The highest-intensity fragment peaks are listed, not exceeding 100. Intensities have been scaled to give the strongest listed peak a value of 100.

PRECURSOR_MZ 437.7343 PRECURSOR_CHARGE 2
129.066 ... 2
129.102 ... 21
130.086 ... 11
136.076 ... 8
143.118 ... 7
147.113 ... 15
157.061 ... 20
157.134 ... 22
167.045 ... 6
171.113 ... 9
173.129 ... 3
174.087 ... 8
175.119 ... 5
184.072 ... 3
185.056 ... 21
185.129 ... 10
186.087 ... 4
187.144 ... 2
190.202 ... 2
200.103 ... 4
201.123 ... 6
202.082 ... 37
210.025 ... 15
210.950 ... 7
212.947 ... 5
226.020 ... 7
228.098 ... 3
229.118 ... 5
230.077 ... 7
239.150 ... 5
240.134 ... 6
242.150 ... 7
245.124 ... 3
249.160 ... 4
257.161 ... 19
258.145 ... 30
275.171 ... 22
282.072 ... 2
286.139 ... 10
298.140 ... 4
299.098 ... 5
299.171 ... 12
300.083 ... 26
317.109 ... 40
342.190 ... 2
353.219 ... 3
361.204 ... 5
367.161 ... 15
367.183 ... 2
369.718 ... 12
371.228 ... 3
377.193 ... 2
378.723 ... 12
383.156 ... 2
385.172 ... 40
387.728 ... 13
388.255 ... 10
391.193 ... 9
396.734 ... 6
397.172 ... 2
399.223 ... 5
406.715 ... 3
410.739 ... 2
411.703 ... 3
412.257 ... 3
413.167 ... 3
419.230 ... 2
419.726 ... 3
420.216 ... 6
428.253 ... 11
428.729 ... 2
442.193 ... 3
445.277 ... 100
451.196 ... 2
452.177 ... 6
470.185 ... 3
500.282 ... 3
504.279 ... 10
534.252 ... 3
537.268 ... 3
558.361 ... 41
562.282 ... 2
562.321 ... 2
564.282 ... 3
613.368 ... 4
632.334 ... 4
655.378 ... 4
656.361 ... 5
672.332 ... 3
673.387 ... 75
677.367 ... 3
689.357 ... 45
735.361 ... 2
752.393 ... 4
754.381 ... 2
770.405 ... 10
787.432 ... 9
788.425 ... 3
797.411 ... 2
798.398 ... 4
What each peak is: y1 +K (147.113) | y2 +Q (275.171) | y3 +L (388.255) | y4 +G (445.277) | y5 +L (558.361) | y6 +D (673.387) | y7 +N (787.432) | b2 +SN (202.082) | b3 +D (317.109) | y1-H2O (129.102) | y1-NH3 (130.086) | y2-H2O (257.161) | y2-NH3 (258.145) | y3-NH3 (371.228) | y4-NH3 (428.253) | y6-H2O (655.378) | y6-NH3 (656.361) | y7-NH3 (770.405) | b2-H2O (184.072) | b2-NH3 (185.056) | b3-H2O (299.098) | b3-NH3 (300.083) | b4-NH3 (413.167) | b5-NH3 (470.185) | a2 (174.087) | parent-H2O++ (428.729) | internal LG-CO (143.118) | internal LG (171.113) | internal DL-CO (201.123) | internal DL (229.118) | internal ND (230.077) | internal LQ (242.150) | internal DLG (286.139) | internal GLQ (299.171) | internal DLGL (399.223) | internal LGLQ (412.257)
Best candidate: SNDLGLQK, probability 99%
Monoisotopic mass: 873.4556 Da; Error: -1.8 ppm; Backbone bonds with an ion: 7 of 7; Residues the ladder does not order: none

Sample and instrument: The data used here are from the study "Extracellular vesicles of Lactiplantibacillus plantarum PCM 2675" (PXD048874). Recorded for this sample: organism: Lactiplantibacillus plantarum; strain: PCM 2675; material: extracellular vesicles; medium: MRS agar. The digestion used trypsin. Source instrument: Q Exactive HF.